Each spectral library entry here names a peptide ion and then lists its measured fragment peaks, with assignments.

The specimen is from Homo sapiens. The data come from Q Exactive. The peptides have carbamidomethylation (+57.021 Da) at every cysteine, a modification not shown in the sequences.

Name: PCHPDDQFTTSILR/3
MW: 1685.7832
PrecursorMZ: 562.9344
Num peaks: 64
120.081 999 imm F
129.102 122
130.085 72
136.075 101
147.112 61
159.091 124
175.119 258 y1
185.092 70 int PD-28
213.086 138 int PD
221.127 54
230.096 61 a2
231.112 52
243.109 53
249.097 117
258.090 96 b2
267.108 156
271.175 87 y2-17
288.201 96 y2
298.096 91 int CH
304.112 134
304.145 57
320.150 109
327.700 77
328.115 69 int PDD
333.191 334
361.631 347 b6(2+)
362.182 74
370.144 307
380.192 116
393.665 124
395.148 363 b3
401.285 125 y3
411.662 189
425.660 457 b7(2+)
456.171 112 int PDDQ
476.684 164
485.197 120
488.318 567 y4
499.197 60 b8(2+)
511.234 74
541.213 57
545.269 275
546.280 64
556.933 55 parent-18(3+)
589.365 886 y5
607.233 77 b5
621.283 55
639.290 189
654.394 66
659.317 168
690.413 974 y6
722.248 189 b6
723.263 74 b6 M+1
739.287 62
770.342 105
786.321 116
787.369 137
822.322 55 a7
832.310 56 b7-18
837.482 274 y7
850.314 400 b7
900.452 66
948.515 54 y8-17
997.378 96 b8
Assignment confidence: 0.99

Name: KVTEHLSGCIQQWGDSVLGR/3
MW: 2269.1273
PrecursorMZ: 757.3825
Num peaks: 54
158.962 102
159.091 207 imm W
159.112 106
167.055 126
175.119 112 y1
204.145 85
225.042 159
232.140 224 y2
239.094 228
244.971 88
247.073 91
295.101 98
299.061 999
311.460 80
345.220 151 y3
355.070 154
359.027 403
394.143 130
415.036 244
429.087 211
485.783 188
492.750 157
503.109 225
506.746 415 b9(2+)
531.328 320 y5
549.794 161
550.238 114
563.290 277 b10(2+)
564.282 178 y10-18(2+)
571.802 262
627.313 448 b11(2+)
634.655 113
634.995 214
635.849 146
636.363 639
646.351 130 y6
691.348 254 b12(2+)
703.371 938 y7
708.403 138 b6
753.451 147
889.450 799 y8
892.416 132
893.415 160
894.403 100
951.497 97
1000.491 139 y9-17
1012.484 191 b9
1017.507 416 y9
1061.584 117
1125.559 231 b10
1128.546 126 y10-17
1145.567 154 y10
1237.594 118
1271.737 137
Assignment confidence: 0.99

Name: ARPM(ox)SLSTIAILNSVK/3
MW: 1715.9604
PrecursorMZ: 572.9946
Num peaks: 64
120.081 392
129.101 211 y1-18
130.086 121 y1-17
136.076 550
143.117 172
147.112 226 y1
157.133 102
159.076 285
165.069 271
173.128 116
175.118 142
185.127 108
187.070 280
187.106 131
187.144 999
189.086 124
200.139 151
201.122 86
202.082 211
215.138 150
233.548 89
242.148 103
246.155 115
283.143 113
288.120 131
304.113 139
308.073 380
319.210 91
322.679 87
359.240 180
371.191 84 b7-18(2+)
421.157 236
421.713 109 b8-18(2+)
447.260 145 y4
472.324 225
500.354 115
507.268 214
541.261 145 b5-18
543.360 444
559.267 145 b5
560.342 373 y5
578.305 293
583.287 83
637.416 107
656.449 354
672.349 198 b6
673.424 243 y6
677.802 155
687.381 109
710.903 149
725.369 485
739.893 200
744.462 581 y7
771.472 287
829.349 91
834.551 96
838.461 348
842.417 206 b8-18
858.505 446
860.429 279 b8
920.445 83
959.550 235
998.486 115
1044.558 134 b10
Assignment confidence: 0.99

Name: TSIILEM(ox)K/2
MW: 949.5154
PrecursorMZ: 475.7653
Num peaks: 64
70.066 106
72.081 199
74.061 122 a1
84.045 65 imm E-18
84.081 107 imm K-17
86.097 999 imm L/I
91.058 30
97.472 59
102.055 71 imm E
104.053 37 imm M
110.071 79
116.071 50
120.081 75
129.102 124 y1-18
130.087 101 y1-17
136.075 179
143.082 60
147.113 108 y1
157.134 47
159.113 32
161.092 182 a2
167.056 125
171.076 31 b2-18
173.129 85 int SI-28
175.119 114
183.113 85 int SI-18
187.107 52
189.087 157 b2
191.117 47
199.181 96 int II-28
201.123 92 int SI
221.084 35
223.064 56
225.043 72
227.176 46 int II
230.149 32 y2-64
239.095 238
254.149 30
262.141 59
284.161 144 b3-18
294.148 90 y2
295.103 121
299.061 155
302.165 31
369.122 125
405.181 48 y3-18
416.263 41
423.191 61 y3
435.723 35
436.214 98
448.258 53
459.268 45
472.276 62 y4-64
536.274 147 y4
580.327 31
585.358 92 y5-64
595.286 43
622.312 61
649.357 169 y5
680.880 29
692.409 31
698.447 49 y6-64
724.338 32
762.436 50 y6
Assignment confidence: 0.99